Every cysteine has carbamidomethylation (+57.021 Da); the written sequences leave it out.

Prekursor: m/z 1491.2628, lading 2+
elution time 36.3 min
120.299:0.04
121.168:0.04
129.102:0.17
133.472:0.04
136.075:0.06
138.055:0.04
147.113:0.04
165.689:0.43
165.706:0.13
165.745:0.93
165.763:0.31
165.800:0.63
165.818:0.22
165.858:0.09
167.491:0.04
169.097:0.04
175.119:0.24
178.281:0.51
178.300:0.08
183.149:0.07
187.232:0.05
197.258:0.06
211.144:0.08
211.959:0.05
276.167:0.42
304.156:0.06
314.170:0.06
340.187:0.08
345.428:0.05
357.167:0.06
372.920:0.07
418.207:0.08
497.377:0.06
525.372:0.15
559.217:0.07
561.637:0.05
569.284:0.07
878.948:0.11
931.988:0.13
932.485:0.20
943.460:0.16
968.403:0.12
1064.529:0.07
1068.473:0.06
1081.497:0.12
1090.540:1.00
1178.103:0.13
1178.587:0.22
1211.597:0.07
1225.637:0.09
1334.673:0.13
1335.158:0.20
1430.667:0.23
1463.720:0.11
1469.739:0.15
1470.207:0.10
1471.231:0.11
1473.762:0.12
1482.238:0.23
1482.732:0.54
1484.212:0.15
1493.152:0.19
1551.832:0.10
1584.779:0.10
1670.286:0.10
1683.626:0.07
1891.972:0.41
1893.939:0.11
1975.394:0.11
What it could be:
1. ALEALEQVLEEAVRPGADSAAFQGPWAR (90%)
PTMs: none; Chemical formula: C132H205N37O42; Monoisotopic mass: 2980.5043 Da; Share of listed intensity explained: 32%; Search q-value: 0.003; Species: Mus musculus; Stretches of unproven order: A1-E3, A4-E6, Q7-V8, L9-E10, A12-R14, P15-D18, S19-A27
Fragment annotation: {"175.119": "y_1", "314.170": "b_3", "418.207": "int(AAFQ)", "569.284": "y_5-NH3", "878.948": "y_17^2", "943.460": "y_18^2", "1064.529": "y_20^2", "1090.540": "y_10", "1178.103": "y_22^2", "1225.637": "b_11", "1334.673": "y_25^2", "1430.667": "y_14", "1482.238": "parent-H2O^2", "1482.732": "parent-NH3^2", "1551.832": "b_14", "1891.972": "b_18"}

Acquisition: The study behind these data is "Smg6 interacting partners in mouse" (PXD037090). The material is from Mus musculus. Sample conditions: material: chromatoid body from testis; genotype: Smg6 germ-cell conditional knockout (Ngn3-Cre); extract: DDX4 immunoprecipitation (chromatoid body isolation). Digestion: trypsin. Tandem mass spectra were obtained on LTQ Orbitrap Elite by means of HCD fragmentation.